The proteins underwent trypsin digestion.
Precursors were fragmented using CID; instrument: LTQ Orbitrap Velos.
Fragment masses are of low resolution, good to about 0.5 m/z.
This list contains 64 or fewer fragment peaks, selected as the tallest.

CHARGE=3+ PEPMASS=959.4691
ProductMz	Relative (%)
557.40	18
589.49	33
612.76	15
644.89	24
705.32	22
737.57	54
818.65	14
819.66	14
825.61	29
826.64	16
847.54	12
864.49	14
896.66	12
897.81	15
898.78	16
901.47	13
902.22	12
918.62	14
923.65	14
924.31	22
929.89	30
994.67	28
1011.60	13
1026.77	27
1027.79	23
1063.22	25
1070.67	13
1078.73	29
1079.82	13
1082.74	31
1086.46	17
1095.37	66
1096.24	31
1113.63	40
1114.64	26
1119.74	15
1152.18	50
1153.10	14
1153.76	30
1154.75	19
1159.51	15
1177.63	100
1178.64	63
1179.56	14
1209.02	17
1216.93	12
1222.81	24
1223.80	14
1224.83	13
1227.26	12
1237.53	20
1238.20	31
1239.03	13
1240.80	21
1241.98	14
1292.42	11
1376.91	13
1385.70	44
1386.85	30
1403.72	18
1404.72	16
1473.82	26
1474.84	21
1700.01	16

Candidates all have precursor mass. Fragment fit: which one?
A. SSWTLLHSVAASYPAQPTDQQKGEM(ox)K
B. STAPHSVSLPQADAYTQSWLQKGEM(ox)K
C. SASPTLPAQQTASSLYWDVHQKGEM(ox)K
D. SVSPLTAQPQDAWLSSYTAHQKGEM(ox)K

Answer: A
Per candidate, the matched b and y ions number 21 for A, 3 for B, 10 for C and 4 for D.

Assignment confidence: 99%
What each peak is: 864.49 = y7; 1177.63 = y10; 589.49 = y10^2; 1376.91 = y12; 1473.82 = y13; 737.57 = y13^2; 1026.77 = y19^2; 1095.37 = y20^2; 825.61 = b7; 1011.60 = b9; 1082.74 = b10; 1153.76 = b11; 1240.80 = b12; 1403.72 = b13; 1700.01 = b16; 1292.42 = b24^2; 847.54 = y7-NH3; 557.40 = b5-H2O; 1222.81 = b12-H2O; 826.64 = b7 isotope; 1154.75 = b11 isotope; 1178.64 = y10 isotope; 1223.80 = b12-H2O isotope; 1241.98 = b12 isotope; 1404.72 = b13 isotope; 1474.84 = y13 isotope